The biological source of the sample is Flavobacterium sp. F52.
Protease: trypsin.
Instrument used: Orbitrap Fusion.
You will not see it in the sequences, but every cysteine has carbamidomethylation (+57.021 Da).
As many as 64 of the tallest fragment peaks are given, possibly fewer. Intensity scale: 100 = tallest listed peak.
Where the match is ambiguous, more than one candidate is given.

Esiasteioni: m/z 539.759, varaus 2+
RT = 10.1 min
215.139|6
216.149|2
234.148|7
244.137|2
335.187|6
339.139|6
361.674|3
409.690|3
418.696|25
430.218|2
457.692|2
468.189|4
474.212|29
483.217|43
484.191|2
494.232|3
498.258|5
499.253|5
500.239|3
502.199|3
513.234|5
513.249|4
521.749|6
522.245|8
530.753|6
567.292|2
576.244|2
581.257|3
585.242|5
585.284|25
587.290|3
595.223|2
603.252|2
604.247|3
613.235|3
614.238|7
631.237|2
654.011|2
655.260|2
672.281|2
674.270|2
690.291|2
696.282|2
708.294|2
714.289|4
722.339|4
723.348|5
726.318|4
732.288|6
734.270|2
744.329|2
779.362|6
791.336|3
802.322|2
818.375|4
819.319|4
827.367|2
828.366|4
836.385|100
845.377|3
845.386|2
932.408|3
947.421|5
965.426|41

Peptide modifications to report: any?
Modifications to report: none.

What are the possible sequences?
IEGGHSYTSK
Est. probability: 99%

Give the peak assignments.
a2+ = 215.139; y2+ = 234.148; y3+ = 335.187; int GGHS = 339.139; y6++ = 361.674; y8-H2O++ = 409.690; y8++ = 418.696; b9-H2O++ = 457.692; y9-H2O++ = 474.212; y9++ = 483.217; b5+ = 494.232; y4+ = 498.258; precursor-H2O++ = 530.753; b6+ = 581.257; y5+ = 585.284; y6+ = 722.339; b7-H2O+ = 726.318; b7+ = 744.329; y7+ = 779.362; y8-H2O+ = 818.375; b8-H2O+ = 827.367; y8+ = 836.385; b8+ = 845.377; b9+ = 932.408; y9-H2O+ = 947.421; y9+ = 965.426

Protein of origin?
Alpha-D-xyloside xylohydrolase (SAMN02927916_1097, A0ABY0LD85, Flavobacterium anhuiense), residues 155 to 164; it is shared, with other genes numbering 2.

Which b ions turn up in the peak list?
b5, b6, b7, b8 and b9.

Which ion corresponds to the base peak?
m/z 836.385 is assigned as y8+, that is, the last 8 residues (GGHSYTSK), charge 1+.

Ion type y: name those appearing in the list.
y2, y3, y4, y5, y6, y7, y8 and y9.